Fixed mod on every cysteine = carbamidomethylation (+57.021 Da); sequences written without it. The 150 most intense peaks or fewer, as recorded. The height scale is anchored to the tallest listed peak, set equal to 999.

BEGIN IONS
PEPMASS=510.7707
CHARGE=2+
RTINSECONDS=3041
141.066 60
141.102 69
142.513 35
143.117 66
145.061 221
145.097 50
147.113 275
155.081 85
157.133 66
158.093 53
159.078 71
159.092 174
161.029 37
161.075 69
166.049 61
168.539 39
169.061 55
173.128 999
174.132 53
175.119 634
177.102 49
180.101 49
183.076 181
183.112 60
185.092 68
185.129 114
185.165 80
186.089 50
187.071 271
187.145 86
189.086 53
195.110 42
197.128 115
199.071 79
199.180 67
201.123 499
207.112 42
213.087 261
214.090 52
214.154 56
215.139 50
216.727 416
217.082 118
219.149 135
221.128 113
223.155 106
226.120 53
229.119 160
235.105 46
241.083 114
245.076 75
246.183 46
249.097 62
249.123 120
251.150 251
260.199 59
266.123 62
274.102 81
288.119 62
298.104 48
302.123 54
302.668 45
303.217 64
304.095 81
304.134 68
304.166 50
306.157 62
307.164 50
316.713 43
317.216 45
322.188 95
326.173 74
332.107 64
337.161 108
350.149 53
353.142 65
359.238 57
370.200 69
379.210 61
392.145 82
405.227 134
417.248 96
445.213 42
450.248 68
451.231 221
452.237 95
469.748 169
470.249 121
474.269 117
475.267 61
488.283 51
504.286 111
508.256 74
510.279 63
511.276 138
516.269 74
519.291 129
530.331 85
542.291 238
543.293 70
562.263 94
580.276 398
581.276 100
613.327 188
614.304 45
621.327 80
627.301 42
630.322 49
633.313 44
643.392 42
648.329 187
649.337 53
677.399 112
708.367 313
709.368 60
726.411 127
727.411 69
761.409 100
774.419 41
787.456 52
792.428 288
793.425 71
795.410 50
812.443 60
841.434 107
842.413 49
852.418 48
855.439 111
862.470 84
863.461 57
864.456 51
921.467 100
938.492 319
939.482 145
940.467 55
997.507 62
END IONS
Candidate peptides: {"VEDFILER": "firm, 99%"}
Monoisotopic mass: 1019.5288 Da
Bond coverage: 7 of 7
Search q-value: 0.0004
Peaks accounted for:
mz,ion
175.12,y1
304.17,y2
417.25,y3
530.33,y4
677.40,y5
792.43,y6
921.47,y7
229.12,b2
158.09,y1-17
774.42,y6-18
201.12,a2
793.43,y6+i
Another precursor seems to contribute: AQHLHQLAADTFKEFER [z=4] - b3 337.16, b4 450.25, y3 451.23, y4 580.28, y5 708.37, y6 855.44

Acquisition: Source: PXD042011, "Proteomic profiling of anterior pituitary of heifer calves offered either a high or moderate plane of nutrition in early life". The sample was sourced from Bos taurus. Sample details: material: anterior pituitary; time: 21 weeks of age. Digestion of the proteins employed trypsin. These are HCD spectra acquired on Q Exactive HF.